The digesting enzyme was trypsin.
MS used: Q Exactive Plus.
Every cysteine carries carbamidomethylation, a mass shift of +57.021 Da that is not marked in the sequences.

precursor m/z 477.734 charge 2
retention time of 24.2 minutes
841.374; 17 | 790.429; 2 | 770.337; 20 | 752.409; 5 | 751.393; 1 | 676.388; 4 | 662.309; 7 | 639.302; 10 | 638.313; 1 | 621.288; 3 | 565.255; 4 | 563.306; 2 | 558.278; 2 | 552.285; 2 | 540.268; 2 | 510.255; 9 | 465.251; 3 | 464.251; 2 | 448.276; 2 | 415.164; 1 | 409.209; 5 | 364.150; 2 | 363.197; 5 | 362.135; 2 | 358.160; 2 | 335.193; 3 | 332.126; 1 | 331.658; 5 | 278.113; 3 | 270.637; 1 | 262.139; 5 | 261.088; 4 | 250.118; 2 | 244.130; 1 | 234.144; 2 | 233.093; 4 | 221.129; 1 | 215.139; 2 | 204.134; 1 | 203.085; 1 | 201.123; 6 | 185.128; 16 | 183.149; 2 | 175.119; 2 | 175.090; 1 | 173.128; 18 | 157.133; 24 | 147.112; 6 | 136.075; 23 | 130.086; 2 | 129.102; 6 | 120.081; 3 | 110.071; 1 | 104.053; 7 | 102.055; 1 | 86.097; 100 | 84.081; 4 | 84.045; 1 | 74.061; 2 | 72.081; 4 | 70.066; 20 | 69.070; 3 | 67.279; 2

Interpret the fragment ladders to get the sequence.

For the precursor at m/z 477.734 in charge state 2+, the neutral mass is 953.453 Da.

The y-ion series, read from the C-terminus, with a start of 19.018 (water plus a proton):
y1 147.112: +128.094 = K
y2 262.139: +115.027 = D
y3 409.209: +147.070 = F
y4 510.255: +101.046 = T
y5 639.302: +129.047 = E
y6 770.337: +131.035 = M
y7 841.374: +71.037 = A
Intact peptide (MH+) less the final y ion: 113.09 = L/I

The matched peptide is IAMETFDK, calculated mass 953.453 Da. Note that the steps do not separate L from I.

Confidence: 0.99
Fragment assignments: 74.061 imm. T | 84.045 imm. E-H2O | 84.081 imm. K-NH3 | 86.097 imm. L/I | 102.055 imm. E | 104.053 imm. M | 120.081 imm. F | 129.102 y1-H2O | 130.086 y1-NH3 | 147.112 y1 | 157.133 a2 | 175.090 internal AM-CO | 185.128 b2 | 203.085 internal AM | 233.093 internal ME-CO | 244.130 y2-H2O | 261.088 internal ME | 262.139 y2 | 332.126 internal AME | 362.135 internal MET | 364.150 internal TFD | 409.209 y3 | 510.255 y4 | 621.288 y5-H2O | 639.302 y5 | 770.337 y6 | 841.374 y7